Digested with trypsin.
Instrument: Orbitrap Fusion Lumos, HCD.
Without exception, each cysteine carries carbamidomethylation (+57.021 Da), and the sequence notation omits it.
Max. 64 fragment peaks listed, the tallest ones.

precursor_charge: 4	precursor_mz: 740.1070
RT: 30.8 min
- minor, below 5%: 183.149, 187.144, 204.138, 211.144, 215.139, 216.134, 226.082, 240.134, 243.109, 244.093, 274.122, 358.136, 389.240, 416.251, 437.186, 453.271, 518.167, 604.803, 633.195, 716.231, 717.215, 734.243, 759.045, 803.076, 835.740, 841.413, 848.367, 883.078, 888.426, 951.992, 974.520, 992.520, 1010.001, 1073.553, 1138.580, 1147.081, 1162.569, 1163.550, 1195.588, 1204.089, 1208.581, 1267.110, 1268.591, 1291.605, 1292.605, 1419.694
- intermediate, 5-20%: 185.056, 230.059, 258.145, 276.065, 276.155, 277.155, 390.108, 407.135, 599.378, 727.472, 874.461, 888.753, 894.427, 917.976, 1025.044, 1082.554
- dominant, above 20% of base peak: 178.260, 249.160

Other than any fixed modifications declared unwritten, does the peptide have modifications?
None.

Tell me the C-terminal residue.
Residue: lysine (K).

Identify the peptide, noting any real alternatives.
YICDNQDTISSKLKECCDKPLLEK, 99%

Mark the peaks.
183.149: internal PL-CO
187.144: internal TI-CO
211.144: internal PL
215.139: internal TI
216.134: internal SK
243.109: internal NQ
244.093: internal QD
249.160: a2+
258.145: y2-H2O+
274.122: internal IC
276.065: internal CD
276.155: y2+
277.155: b2+
358.136: internal DNQ
389.240: y3+
390.108: internal CDN
416.251: internal ISSK
437.186: b3+
453.271: internal PLLE
518.167: internal CDNQ
599.378: y5+
727.472: y6+
874.461: y14++
894.427: y22+++
917.976: y15++
974.520: y16++
1025.044: y17++
1073.553: y18-H2O++
1082.554: y18++
1162.569: y9+
1291.605: y10+
1292.605: y10+ M+1
1419.694: y11+

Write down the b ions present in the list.
b2 and b3.

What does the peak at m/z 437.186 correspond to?
The ion b3+ accounts for m/z 437.186: the first 3 residues (YIC), charge 1+.

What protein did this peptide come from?
Albumin (ALB, P02769, Bos taurus), residues 286 to 309.